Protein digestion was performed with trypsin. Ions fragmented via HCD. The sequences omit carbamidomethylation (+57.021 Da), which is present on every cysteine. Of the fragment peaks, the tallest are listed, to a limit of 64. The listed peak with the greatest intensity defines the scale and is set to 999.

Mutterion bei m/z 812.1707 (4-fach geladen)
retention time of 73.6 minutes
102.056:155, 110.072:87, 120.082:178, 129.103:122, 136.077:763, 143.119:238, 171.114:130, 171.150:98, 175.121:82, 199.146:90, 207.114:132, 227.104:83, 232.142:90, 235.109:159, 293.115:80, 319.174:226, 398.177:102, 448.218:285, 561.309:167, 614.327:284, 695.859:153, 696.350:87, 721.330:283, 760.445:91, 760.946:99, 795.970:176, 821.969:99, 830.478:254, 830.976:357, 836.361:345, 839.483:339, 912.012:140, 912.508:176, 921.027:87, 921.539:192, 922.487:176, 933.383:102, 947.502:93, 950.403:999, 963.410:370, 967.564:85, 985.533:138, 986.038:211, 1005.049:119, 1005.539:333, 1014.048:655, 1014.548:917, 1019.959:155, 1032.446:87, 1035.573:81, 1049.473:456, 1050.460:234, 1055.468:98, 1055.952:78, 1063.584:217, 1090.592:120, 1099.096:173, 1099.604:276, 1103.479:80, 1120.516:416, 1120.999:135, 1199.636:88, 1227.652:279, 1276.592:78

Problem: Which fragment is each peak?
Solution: y1 +R = 175.121; y2 +G = 232.142; y3 +S = 319.174; y4 +E = 448.218; y6 +CI = 721.330; y7 +D = 836.361; y8 +N = 950.403; y9 +V = 1049.473; y10 +A = 1120.516; y12 +GV = 1276.592; b5 = 561.309; b8 +HRL = 967.564; b14++ = 760.445; b15++ +A = 795.970; b16++ +S = 839.483; b17++ +Y = 921.027; b18++ +E = 985.533; b19++ +G = 1014.048; b20++ +V = 1063.584; b21++ +A = 1099.096; y8-NH3 = 933.383; y9-NH3 = 1032.446; y10-NH3 = 1103.479; b16-H2O++ = 830.478; b16-NH3++ = 830.976; b17-H2O++ = 912.012; b17-NH3++ = 912.508; b19-H2O++ = 1005.049; b19-NH3++ = 1005.539; b21-NH3++ = 1090.592; internal VA-CO = 143.119; internal VA = 171.114; internal YE = 293.115; immonium E = 102.056; immonium H = 110.072; immonium F = 120.082; immonium Y = 136.077; b14++ isotope = 760.946; b18++ isotope = 986.038; b19++ isotope = 1014.548; b21++ isotope = 1099.604

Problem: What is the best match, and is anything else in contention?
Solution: QFLTAHRLPLTLAGASYEGVAVNDCIESGR
Assignment confidence: 99%

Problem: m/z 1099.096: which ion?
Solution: For m/z 1099.096, the assignment is b21++: the first 21 residues (QFLTAHRLPLTLAGASYEGVA), charge 2+.

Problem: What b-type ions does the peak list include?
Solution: b5, b8, b14, b15, b16, b17, b18, b19, b20 and b21.

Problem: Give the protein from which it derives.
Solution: Protoporphyrinogen oxidase (PPOX, P50336), residues 435 to 464.